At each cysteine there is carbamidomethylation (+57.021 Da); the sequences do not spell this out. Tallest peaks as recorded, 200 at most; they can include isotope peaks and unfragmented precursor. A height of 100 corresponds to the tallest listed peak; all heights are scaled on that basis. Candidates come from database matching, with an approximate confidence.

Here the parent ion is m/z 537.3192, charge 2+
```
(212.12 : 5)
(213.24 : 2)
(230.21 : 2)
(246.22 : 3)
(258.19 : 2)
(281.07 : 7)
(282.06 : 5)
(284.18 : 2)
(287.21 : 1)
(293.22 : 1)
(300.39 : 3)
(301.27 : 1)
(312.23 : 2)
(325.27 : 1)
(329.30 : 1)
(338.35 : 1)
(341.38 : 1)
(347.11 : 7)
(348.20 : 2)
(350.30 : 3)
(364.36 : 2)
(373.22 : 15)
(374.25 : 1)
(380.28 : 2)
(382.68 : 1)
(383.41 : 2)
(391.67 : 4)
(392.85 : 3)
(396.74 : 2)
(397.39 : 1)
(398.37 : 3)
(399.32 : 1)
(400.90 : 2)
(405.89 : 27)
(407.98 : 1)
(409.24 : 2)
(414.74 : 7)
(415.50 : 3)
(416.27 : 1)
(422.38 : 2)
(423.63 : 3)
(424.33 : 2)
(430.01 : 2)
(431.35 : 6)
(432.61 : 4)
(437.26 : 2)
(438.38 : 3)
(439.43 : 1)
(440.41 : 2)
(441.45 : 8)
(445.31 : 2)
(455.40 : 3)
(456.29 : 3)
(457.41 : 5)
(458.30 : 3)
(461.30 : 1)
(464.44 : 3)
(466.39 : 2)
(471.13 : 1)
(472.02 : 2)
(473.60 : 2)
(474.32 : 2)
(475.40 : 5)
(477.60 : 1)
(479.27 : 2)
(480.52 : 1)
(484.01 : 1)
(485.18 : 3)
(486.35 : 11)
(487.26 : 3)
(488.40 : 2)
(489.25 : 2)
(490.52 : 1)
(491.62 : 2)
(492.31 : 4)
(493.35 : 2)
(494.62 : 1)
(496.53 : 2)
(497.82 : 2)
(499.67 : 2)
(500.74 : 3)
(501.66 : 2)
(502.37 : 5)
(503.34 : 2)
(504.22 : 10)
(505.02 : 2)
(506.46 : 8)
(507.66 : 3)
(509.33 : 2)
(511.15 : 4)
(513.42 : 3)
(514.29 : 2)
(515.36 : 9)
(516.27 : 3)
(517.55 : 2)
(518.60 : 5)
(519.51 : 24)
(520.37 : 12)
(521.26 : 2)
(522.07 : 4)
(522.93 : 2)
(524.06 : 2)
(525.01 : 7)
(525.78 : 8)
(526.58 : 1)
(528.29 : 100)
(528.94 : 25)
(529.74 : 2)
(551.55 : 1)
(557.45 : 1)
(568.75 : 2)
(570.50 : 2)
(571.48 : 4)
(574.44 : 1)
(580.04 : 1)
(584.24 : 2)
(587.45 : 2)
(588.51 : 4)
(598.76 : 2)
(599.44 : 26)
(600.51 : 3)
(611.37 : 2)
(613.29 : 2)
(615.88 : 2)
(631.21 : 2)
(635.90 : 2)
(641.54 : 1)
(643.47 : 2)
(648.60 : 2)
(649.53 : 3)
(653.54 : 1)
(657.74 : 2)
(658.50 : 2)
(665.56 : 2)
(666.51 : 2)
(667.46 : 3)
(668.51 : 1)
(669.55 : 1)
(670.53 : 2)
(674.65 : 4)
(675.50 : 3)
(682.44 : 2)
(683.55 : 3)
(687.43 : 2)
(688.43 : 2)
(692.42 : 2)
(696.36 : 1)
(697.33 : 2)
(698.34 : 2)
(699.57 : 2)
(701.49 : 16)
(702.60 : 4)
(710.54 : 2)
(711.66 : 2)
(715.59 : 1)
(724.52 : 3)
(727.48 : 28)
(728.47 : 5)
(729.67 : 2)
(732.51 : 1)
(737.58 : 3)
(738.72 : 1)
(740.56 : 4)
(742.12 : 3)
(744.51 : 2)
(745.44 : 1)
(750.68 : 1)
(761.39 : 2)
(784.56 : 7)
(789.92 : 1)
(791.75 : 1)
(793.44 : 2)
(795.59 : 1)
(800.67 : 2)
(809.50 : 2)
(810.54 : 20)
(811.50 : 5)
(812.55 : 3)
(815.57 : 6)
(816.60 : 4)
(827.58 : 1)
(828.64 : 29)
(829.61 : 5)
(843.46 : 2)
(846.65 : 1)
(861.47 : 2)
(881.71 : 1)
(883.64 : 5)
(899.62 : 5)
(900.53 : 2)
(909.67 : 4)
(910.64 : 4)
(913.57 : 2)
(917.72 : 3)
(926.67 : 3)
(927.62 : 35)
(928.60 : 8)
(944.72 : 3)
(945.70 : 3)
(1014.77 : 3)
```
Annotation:
246.22 y2 +VK
475.40 y4 +QT
588.51 y5 +I
701.49 y6 +L
258.19 b2 +RT
373.22 b3 +D
486.35 b4 +L
599.44 b5 +I
727.48 b6 +Q
828.64 b7 +T
927.62 b8 +V
683.55 y6-H2O
810.54 b7-H2O
230.21 a2
528.29 precursor-H2O++
374.25 b3 13C
487.26 b4 13C
600.51 b5 13C
702.60 y6 13C
728.47 b6 13C
829.61 b7 13C
928.60 b8 13C
Possible identities:
* RTDLIQTVK 0.99
Mods: none
Elemental formula: C46H84N14O15
Calculated monoisotopic mass: 1072.6241 Da
Mass error: -0.2 ppm
Matched intensity: 38%
Cleavages seen: 7 of 8
Measured neutral mass: 1072.624 Da

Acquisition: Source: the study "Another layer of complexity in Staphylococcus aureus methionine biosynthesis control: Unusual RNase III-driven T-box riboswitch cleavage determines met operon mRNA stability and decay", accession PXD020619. The sample was sourced from Staphylococcus aureus subsp. aureus str. Newman. Peptides were produced with trypsin as the protease. The method of fragmentation was CID. Fragment masses are of low resolution, good to about 0.5 m/z.